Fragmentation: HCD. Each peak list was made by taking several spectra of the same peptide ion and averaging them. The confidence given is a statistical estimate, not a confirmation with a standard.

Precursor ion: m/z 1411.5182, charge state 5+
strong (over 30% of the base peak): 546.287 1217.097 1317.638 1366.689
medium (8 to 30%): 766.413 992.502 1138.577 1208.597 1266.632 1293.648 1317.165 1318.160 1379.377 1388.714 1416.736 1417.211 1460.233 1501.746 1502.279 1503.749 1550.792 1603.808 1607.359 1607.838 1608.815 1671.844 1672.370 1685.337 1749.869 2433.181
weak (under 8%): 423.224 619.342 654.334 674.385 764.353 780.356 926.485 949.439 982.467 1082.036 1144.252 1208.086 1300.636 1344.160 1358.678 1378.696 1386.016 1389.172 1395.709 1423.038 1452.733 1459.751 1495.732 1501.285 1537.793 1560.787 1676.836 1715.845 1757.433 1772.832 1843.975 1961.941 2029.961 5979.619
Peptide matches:
1. LVKDYFPEPVTVSWNSGALTSGVHTFPAVLQSSGLYSLSSVVTVPSSSLGTQTYIC[+57.0215]NVNHKPSNTK 90%
Modifications: carbamidomethylation on C56 | Theoretical neutral mass: 7052.5546 Da | Matched intensity: 58% | Order not shown by the fragments: L1-Y5, P7-E8, P9-V12, S13-F26, P27-A28, Q31-S39, S40-V41, P45-L49, G50-C56, N57-H60, P62-K66
Matched peaks:
1217.097  y22^2+
546.287  y5
1366.689  y25^2+
1607.838  b30^2+ M+1
1417.211  b26^2+
1317.165  y24^2+
1208.597  y22-17^2+
1266.632  y23^2+
1388.714  b12
2433.181  y22
992.502  b8
766.413  b6
1550.792  b29^2+
1460.233  y27^2+ M+1
1607.359  b30^2+
1749.869  b33-17^2+
1138.577  y10
1379.377  b39^3+
1459.751  y27^2+
1501.285  b28^2+
1961.941  y17
674.385  y6
1208.086  y22-18^2+
619.342  b5
423.224  b7-18^2+